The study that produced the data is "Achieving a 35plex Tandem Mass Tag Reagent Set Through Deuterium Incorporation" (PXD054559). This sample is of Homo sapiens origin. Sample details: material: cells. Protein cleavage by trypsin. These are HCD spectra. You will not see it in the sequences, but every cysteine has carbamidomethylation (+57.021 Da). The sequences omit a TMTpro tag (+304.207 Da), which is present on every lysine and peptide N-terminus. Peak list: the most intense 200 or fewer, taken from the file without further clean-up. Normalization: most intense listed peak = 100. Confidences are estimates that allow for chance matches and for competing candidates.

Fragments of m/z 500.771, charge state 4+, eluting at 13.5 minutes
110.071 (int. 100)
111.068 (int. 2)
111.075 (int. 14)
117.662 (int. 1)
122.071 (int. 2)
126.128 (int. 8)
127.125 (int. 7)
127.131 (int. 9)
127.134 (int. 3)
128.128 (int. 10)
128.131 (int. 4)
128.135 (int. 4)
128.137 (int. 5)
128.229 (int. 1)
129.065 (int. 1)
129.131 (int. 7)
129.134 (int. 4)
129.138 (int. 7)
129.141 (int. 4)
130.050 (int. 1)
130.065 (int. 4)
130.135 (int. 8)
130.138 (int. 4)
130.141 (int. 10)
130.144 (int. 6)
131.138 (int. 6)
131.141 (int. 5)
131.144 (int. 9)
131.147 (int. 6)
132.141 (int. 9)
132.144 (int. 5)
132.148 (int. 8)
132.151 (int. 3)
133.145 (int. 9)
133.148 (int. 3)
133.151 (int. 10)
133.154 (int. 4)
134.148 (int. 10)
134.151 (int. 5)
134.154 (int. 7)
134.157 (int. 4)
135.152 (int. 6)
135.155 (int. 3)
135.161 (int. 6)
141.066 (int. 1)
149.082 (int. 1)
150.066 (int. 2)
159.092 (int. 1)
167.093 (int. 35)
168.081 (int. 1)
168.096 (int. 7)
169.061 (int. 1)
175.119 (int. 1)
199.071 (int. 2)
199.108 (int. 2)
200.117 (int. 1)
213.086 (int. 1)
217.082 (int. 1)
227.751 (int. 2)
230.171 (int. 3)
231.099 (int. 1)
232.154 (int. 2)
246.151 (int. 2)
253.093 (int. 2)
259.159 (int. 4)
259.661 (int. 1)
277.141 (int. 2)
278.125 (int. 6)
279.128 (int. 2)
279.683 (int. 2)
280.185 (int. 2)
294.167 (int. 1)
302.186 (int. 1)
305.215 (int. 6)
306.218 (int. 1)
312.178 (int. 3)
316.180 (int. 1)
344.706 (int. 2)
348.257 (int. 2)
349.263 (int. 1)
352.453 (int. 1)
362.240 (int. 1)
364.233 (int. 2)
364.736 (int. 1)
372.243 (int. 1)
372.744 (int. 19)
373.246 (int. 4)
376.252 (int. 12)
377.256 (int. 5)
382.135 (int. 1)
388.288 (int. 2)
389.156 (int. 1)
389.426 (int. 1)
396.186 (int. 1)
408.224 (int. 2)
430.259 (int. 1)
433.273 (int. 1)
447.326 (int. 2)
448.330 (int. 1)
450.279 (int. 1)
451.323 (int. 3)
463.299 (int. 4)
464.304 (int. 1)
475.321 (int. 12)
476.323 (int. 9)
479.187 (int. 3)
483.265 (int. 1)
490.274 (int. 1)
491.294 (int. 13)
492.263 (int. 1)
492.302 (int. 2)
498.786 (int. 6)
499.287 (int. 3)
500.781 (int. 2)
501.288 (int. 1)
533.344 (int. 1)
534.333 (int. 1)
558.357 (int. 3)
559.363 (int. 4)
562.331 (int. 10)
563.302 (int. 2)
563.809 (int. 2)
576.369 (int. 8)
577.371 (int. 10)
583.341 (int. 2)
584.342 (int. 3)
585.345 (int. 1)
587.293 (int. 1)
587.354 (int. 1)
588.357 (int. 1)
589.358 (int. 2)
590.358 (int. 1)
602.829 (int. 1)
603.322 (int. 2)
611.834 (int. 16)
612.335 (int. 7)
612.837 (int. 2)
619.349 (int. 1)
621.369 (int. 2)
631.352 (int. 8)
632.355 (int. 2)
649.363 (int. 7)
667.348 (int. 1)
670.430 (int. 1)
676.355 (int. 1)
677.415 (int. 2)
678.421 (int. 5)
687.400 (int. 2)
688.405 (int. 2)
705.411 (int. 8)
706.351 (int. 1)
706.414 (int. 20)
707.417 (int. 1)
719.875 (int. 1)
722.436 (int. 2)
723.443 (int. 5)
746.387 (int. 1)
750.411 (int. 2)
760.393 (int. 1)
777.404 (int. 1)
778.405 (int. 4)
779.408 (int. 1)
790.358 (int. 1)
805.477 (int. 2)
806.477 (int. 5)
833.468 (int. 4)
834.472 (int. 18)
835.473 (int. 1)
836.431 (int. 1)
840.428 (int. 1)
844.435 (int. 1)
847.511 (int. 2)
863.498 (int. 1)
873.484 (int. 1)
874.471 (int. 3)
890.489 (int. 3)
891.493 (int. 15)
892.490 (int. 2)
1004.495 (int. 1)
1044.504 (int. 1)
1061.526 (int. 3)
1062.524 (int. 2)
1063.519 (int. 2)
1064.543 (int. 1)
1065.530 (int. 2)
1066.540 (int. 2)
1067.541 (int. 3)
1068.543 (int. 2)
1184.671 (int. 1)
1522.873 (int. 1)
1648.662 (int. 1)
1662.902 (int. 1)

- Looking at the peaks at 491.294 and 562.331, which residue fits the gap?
  A gap of 71.037 fits alanine (A), residue mass 71.037.

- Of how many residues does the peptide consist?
  11 residues long.

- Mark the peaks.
  110.071 imm(H) | 111.075 imm(H) iso1 | 126.128 tag reporter | 127.125 tag reporter | 127.131 tag reporter | 127.134 tag reporter | 128.128 tag reporter | 128.131 tag reporter | 128.135 tag reporter | 128.137 tag reporter | 129.131 tag reporter | 129.134 tag reporter | 129.138 tag reporter | 129.141 tag reporter | 130.135 tag reporter | 130.138 tag reporter | 130.141 tag reporter | 130.144 tag reporter | 131.138 tag reporter | 131.141 tag reporter | 131.144 tag reporter | 131.147 tag reporter | 132.141 tag reporter | 132.144 tag reporter | 132.148 tag reporter | 132.151 tag reporter | 133.145 tag reporter | 133.148 tag reporter | 133.151 tag reporter | 133.154 tag reporter | 134.148 tag reporter | 134.151 tag reporter | 134.154 tag reporter | 134.157 tag reporter | 135.152 tag reporter | 135.155 tag reporter | 135.161 tag reporter | 159.092 imm(W) | 199.071 SE-H2O internal | 217.082 SE internal | 253.093 HD internal | 294.167 HR internal | 305.215 whole tag | 306.218 whole tag iso1 | 364.233 y3-NH3++ | 364.736 y3-NH3++ iso1 | 372.744 y3++ | 373.246 y3++ iso1 | 382.135 EHD internal | 408.224 y7+++ | 430.259 y4++ | 451.323 y1 | 463.299 a1 | 464.304 a1 iso1 | 479.187 PEHD internal | 490.274 y5-NH3++ | 491.294 b1 | 492.302 b1 iso1 | 498.786 y5++ | 499.287 y5++ iso1 | 534.333 a2 | 562.331 b2 | 563.302 y6++ | 563.809 y6++ iso1 | 602.829 y7-H2O++ | 603.322 y7-NH3++ | 611.834 y7++ | 612.335 y7++ iso1 | 612.837 y7++ iso2 | 621.369 a3 | 631.352 b3-H2O | 632.355 b3-H2O iso1 | 649.363 b3 | 667.348 y8-H2O++ | 676.355 y8++ | 719.875 y9++ | 746.387 y10-H2O++ | 750.411 a4 | 760.393 b4-H2O | 778.405 b4 | 779.408 b4 iso1 | 1004.495 b6

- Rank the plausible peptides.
  * WASEPEHDHRK: very high

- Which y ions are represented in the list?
  y1, y3, y4, y5, y6, y7, y8 and y9.

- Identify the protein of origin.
  Cytochrome c1, heme protein, mitochondrial (CYC1, P08574), residues 276 to 286.

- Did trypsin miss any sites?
  1: after R10.

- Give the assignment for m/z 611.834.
  It is y7++ at m/z 611.834: the last 7 residues (PEHDHRK), charge 2+.